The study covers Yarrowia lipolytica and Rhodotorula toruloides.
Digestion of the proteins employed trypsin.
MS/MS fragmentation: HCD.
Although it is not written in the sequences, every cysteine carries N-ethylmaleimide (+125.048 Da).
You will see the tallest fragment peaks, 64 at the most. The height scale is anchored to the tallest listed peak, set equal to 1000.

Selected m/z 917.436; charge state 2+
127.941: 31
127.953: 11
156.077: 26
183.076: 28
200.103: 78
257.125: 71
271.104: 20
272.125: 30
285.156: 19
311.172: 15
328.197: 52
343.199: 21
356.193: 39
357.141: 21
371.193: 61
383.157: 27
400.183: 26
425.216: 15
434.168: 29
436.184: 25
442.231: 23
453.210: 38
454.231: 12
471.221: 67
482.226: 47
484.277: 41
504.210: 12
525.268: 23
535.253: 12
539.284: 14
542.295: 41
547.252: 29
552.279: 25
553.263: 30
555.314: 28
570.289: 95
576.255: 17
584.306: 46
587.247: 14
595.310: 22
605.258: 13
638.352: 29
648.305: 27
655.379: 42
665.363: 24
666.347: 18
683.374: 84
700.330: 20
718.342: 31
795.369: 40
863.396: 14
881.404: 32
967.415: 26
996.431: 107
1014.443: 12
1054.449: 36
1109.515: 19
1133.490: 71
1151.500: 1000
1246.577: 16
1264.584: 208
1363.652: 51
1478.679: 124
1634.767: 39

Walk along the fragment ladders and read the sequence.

Precursor neutral mass is 1832.857 Da (m/z 917.436, charge state 2+).

y ladder from the C-terminus, baseline water + proton = 19.018:
y1 156.077: +137.059 = H
y2 271.104: +115.027 = D
y3 434.168: +163.064 = Y
y4 547.252: +113.084 = L/I
y5 648.305: +101.053 = T
y6 795.369: +147.064 = F
y8 967.415: +172.046 = a gap that fits D + G (order open)
y9 1054.449: +87.034 = S
y10 1151.500: +97.051 = P
y11 1264.584: +113.084 = L/I
y12 1363.652: +99.068 = V
y13 1478.679: +115.027 = D
y? 1634.767: +156.088 = a gap that fits R, or G + V (order open)
From: last y ion; to: whole peptide (MH+); difference: 199.10 = a gap that fits A + Q (order open)

b series | from N-terminus | start H+ (1.007):
b2 200.103: +199.096 = a gap that fits A + Q (order open)
b3 257.125: +57.022 = G
b4 356.193: +99.068 = V
b5 471.221: +115.028 = D
b6 570.289: +99.068 = V
b7 683.374: +113.085 = L/I

Combined: <199.096>GVDVLPS<172.046>FTLYDH. These steps give only the mass of each gap. L = Leu or Ile.

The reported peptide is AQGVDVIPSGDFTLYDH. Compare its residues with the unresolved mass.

AQ weighs 199.096, for the gap of 199.096.
GD weighs 172.048, for the gap of 172.046.
Peptide mass: 1832.858 Da (calculated).

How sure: confident, 99%
Fragment annotation:
156.077 y1
271.104 y2
434.168 y3
547.252 y4
648.305 y5
795.369 y6
967.415 y8
1054.449 y9
1151.500 y10
576.255 y10^2+
1264.584 y11
1363.652 y12
1478.679 y13
1634.767 y15
200.103 b2
257.125 b3
356.193 b4
471.221 b5
570.289 b6
683.374 b7
1133.490 y10-H2O
1246.577 y11-H2O
183.076 b2-NH3
453.210 b5-H2O
552.279 b6-H2O
553.263 b6-NH3
665.363 b7-H2O
666.347 b7-NH3
328.197 a4
542.295 a6
655.379 a7
272.125 internal GVD
285.156 internal QGV
357.141 internal PSGD
371.193 internal GVDV
400.183 internal QGVD
504.210 internal PSGDF
525.268 internal FTLY
605.258 internal PSGDFT